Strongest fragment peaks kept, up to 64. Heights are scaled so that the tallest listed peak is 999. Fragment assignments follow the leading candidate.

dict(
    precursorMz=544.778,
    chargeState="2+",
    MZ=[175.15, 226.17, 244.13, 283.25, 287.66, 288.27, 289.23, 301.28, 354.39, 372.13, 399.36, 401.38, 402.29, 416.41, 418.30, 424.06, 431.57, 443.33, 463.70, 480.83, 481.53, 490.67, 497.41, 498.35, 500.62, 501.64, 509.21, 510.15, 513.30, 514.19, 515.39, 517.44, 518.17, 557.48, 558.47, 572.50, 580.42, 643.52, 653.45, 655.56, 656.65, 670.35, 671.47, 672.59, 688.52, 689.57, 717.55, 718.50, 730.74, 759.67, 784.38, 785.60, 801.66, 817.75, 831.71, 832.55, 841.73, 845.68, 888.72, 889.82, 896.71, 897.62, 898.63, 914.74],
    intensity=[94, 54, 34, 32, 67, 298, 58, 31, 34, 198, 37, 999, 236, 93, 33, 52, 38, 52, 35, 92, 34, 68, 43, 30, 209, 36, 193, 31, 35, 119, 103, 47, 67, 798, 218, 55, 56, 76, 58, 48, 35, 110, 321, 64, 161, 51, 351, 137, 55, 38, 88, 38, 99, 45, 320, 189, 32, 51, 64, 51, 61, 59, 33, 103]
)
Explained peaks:
175.15  y(1)
288.27  y(2)
401.38  y(3)
557.48  y(4)
717.55  y(5)
831.71  y(6)
416.41  y(6)(2+)
372.13  b(3)
688.52  b(5)
801.66  b(6)
914.74  b(7)
514.19  b(4)-H2O
670.35  b(5)-H2O
784.38  b(6)-NH3
402.29  y(3) iso1
558.47  y(4) iso1
689.57  b(5) iso1
718.50  y(5) iso1
832.55  y(6) iso1
Top hit: C[+57.0215]PNC[+57.0215]RLLR, probability 98%
Modifications: carbamidomethylation on C1 and carbamidomethylation on C4; Backbone bonds with an ion: 6 of 7; Precursor neutral mass: 1087.541 Da

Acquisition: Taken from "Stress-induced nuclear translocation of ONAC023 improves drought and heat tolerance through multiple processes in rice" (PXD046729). The sample was prepared from Oryza sativa. The instrument in this experiment was LTQ Orbitrap Velos. MS2 resolution: low (0.5 m/z tolerance).